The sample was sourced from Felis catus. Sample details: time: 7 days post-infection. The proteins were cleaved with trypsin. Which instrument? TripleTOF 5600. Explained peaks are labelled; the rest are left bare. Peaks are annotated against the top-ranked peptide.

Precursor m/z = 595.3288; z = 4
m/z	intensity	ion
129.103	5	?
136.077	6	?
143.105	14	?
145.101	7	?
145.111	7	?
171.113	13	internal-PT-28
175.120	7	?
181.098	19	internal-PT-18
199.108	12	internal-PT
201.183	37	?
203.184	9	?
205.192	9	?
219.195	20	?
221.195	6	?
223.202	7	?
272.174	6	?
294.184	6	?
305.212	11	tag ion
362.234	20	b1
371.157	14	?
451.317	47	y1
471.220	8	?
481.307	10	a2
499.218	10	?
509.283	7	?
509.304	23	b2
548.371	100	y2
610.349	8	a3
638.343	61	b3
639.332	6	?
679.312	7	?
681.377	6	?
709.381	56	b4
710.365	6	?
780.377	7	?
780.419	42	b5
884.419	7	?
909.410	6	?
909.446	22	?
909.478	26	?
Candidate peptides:
* [iTRAQ8plex]-GFEAAEPTGNGAPTLLPK[iTRAQ8plex]: 0.90
PTMs: an iTRAQ 8-plex tag on the N-terminus and an iTRAQ 8-plex tag on K18; Molecular formula: C93[13C]14H172N26[15N]2O32; Calculated mass: 2377.3103 Da; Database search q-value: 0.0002; Protein match: Amino acid transporter (SLC1A5, A0ABI8AG47); Residues: 12-29; Protein's organism: Felis catus